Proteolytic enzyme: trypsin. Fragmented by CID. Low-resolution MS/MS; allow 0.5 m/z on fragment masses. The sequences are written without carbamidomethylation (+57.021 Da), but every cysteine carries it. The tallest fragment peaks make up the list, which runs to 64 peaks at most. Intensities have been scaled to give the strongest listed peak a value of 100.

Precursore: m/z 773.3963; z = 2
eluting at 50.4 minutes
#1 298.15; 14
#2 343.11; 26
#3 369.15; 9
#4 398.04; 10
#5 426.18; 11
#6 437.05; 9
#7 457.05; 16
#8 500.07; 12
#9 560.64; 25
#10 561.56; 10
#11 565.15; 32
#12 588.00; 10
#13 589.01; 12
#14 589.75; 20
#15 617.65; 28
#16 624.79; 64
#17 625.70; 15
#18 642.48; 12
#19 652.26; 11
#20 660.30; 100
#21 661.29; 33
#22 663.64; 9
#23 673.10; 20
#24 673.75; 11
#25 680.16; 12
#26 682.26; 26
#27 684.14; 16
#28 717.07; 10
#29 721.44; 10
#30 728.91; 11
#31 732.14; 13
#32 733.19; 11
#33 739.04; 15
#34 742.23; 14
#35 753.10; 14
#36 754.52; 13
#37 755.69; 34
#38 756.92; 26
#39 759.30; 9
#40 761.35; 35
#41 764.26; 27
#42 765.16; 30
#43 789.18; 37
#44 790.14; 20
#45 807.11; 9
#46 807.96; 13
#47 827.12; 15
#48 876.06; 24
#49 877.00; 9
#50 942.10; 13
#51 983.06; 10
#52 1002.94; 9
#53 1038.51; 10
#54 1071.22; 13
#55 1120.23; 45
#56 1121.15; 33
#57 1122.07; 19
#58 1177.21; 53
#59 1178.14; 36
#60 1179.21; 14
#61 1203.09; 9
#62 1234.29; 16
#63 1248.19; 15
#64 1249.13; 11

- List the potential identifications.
  ILAAGPFSGGSMNPAR
Est. probability: 99%

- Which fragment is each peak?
  y3 (343.11); y4 (457.05); y5 (588.00); y7 (732.14); y8 (789.18); y9 (876.06); y11 (1120.23); y11^2+ (560.64); y12 (1177.21); y13 (1248.19); y13^2+ (624.79); y14^2+ (660.30); b3 (298.15); b4 (369.15); b5 (426.18); b7-H2O (652.26); a5 (398.04); prec-H2O^2+ (764.26); prec-NH3^2+ (765.16); y8 13C (790.14); y9 13C (877.00); y11 13C (1121.15); y12 13C (1178.14); y13 13C (1249.13)

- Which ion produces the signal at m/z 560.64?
  At m/z 560.64 the ion is y11^2+, which denotes the last 11 residues (PFSGGSMNPAR), charge 2+.

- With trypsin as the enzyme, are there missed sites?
  Zero.

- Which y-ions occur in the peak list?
  y3, y4, y5, y7, y8, y9, y11, y12, y13 and y14.

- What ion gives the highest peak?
  For m/z 660.30, the assignment is y14^2+: the last 14 residues (AAGPFSGGSMNPAR), charge 2+.